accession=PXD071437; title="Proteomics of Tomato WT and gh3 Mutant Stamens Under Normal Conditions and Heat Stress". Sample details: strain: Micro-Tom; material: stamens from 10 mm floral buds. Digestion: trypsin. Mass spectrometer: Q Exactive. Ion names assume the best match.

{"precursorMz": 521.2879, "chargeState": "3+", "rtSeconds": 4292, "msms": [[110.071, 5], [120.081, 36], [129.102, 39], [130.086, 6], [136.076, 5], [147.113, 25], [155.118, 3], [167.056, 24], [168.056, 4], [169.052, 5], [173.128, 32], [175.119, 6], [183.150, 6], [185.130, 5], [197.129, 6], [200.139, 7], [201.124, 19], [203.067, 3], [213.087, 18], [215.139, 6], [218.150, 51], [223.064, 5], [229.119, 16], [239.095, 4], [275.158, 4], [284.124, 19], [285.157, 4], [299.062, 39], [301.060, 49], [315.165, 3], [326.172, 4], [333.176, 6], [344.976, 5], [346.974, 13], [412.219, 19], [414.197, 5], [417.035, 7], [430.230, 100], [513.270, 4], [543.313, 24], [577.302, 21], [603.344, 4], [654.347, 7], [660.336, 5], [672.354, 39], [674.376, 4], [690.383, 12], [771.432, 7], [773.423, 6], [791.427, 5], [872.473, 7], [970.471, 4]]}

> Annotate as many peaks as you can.
120.08	immonium F
129.10	y1-H2O
130.09	y1-NH3
147.11	y1
197.13	internal-IT-H2O
200.14	y2-H2O
201.12	y2-NH3
203.07	b2
213.09	internal-PD
215.14	internal-IT
218.15	y2
229.12	internal-VE
284.12	internal-PDA
315.17	y3-H2O
326.17	internal-LPD
333.18	y3
412.22	b4-H2O
430.23	b4
543.31	y5
577.30	b5
654.35	y6-H2O
672.35	y6
690.38	b6
771.43	y7
773.42	b7-H2O
791.43	b7
872.47	y8

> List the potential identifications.
SDKVFITVELPDAK - very high, 99%

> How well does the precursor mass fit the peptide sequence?
Theory gives m/z 521.2873; the error is then +1.2 ppm.

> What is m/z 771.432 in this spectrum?
At m/z 771.432 the ion is y7, which denotes the last 7 residues (VELPDAK), charge 1+.

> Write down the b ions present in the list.
b2, b4, b5, b6 and b7.

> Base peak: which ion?
Identity of m/z 430.230: b4 - the first 4 residues (SDKV), charge 1+.